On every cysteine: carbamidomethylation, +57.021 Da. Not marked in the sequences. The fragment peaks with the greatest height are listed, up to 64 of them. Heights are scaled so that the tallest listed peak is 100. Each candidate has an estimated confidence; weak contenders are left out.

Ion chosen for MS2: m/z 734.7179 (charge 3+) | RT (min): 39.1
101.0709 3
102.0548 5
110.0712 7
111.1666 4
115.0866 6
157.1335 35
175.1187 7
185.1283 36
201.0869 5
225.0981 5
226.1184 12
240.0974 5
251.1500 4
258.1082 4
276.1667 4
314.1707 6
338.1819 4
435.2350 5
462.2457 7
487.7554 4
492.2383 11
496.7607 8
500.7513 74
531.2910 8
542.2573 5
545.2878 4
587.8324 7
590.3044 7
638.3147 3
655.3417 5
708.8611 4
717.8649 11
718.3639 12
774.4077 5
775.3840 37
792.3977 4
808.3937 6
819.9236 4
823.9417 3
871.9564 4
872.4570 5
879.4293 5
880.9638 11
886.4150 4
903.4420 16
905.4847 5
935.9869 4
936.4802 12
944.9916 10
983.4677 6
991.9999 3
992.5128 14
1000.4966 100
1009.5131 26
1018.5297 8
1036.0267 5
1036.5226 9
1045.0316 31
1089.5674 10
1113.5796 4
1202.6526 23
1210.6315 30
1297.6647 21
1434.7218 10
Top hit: IAEQNVIHSPLPQGQQWTR - 99%
Mods: none
Intensity explained: 92%
Bond coverage: 18 of 18
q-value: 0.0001
Residues whose order the peaks leave open: none
Assigned peaks:
| m/z | ion |
|---|---|
| 175.1187 | y1 |
| 276.1667 | y2 |
| 462.2457 | y3 |
| 590.3044 | y4 |
| 718.3639 | y5 |
| 775.3840 | y6 |
| 903.4420 | y7 |
| 1000.4966 | y8 |
| 500.7513 | y8(2+) |
| 1113.5796 | y9 |
| 1210.6315 | y10 |
| 1297.6647 | y11 |
| 1434.7218 | y12 |
| 717.8649 | y12(2+) |
| 774.4077 | y13(2+) |
| 823.9417 | y14(2+) |
| 880.9638 | y15(2+) |
| 944.9916 | y16(2+) |
| 1009.5131 | y17(2+) |
| 1045.0316 | y18(2+) |
| 185.1283 | b2 |
| 314.1707 | b3 |
| 655.3417 | b6 |
| 905.4847 | b8 |
| 992.5128 | b9 |
| 496.7607 | b9(2+) |
| 1089.5674 | b10 |
| 545.2878 | b10(2+) |
| 1202.6526 | b11 |
| 886.4150 | y7-17 |
| 983.4677 | y8-17 |
| 492.2383 | y8-17(2+) |
| 708.8611 | y12-18(2+) |
| 871.9564 | y15-18(2+) |
| 872.4570 | y15-17(2+) |
| 935.9869 | y16-18(2+) |
| 936.4802 | y16-17(2+) |
| 1036.0267 | y18-18(2+) |
| 1036.5226 | y18-17(2+) |
| 638.3147 | b6-17 |
| 487.7554 | b9-18(2+) |
| 157.1335 | a2 |
| 201.0869 | AE internal |
| 225.0981 | HS internal |
| 226.1184 | PQ internal |
| 240.0974 | EQ-18 internal |
| 251.1500 | IH internal |
| 258.1082 | EQ internal |
| 338.1819 | IHS internal |
| 435.2350 | IHSP internal |
| 101.0709 | Q immonium |
| 102.0548 | E immonium |
| 110.0712 | H immonium |

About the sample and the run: Enzyme used for proteolysis: trypsin. Instrument: Orbitrap Exploris 480 (fragmentation by HCD).